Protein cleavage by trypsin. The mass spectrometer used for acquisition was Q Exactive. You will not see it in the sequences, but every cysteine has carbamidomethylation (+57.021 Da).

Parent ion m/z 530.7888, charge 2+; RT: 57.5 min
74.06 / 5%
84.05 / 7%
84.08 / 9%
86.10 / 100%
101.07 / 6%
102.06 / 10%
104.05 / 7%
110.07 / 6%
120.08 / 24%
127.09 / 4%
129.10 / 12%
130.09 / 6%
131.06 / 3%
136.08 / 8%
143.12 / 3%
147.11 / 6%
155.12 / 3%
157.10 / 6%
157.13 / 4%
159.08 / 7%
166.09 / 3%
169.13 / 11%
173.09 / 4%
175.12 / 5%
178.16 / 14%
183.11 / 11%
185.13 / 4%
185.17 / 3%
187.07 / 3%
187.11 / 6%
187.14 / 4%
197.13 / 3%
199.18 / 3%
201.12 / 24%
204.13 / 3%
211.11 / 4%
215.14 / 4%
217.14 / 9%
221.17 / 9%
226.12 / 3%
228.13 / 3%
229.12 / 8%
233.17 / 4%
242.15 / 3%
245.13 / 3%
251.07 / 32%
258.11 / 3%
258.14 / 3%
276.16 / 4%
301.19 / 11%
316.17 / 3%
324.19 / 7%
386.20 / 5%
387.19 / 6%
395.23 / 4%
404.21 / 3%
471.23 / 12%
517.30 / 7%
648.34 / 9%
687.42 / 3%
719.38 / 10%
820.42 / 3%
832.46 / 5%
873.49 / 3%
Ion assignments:
m/z 147.11: y1+ +K
m/z 276.16: y2+ +E
m/z 404.21: y3+ +Q
m/z 517.30: y4+ +I
m/z 648.34: y5+ +M
m/z 719.38: y6+ +A
m/z 832.46: y7+ +L
m/z 229.12: b2+ +EV
m/z 129.10: y1-H2O+
m/z 130.09: y1-NH3+
m/z 258.14: y2-H2O+
m/z 386.20: y3-H2O+
m/z 387.19: y3-NH3+
m/z 211.11: b2-H2O+
m/z 324.19: b3-H2O+
m/z 395.23: b4-H2O+
m/z 102.06: a1+
m/z 201.12: a2+
m/z 157.13: int LA-CO
m/z 185.13: int LA
m/z 217.14: int MI-CO
m/z 242.15: int IQ
m/z 245.13: int MI
m/z 258.11: int QE
m/z 316.17: int LAM
m/z 84.05: immonium E-H2O
m/z 84.08: immonium K-NH3
m/z 86.10: immonium L/I
m/z 101.07: immonium Q
m/z 104.05: immonium M
Hits:
1. EVLAMIQEK (very high)
Explained intensity: 56% | Cleavages seen: 7 of 8 | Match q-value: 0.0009 | Order taken from the database: E1-V2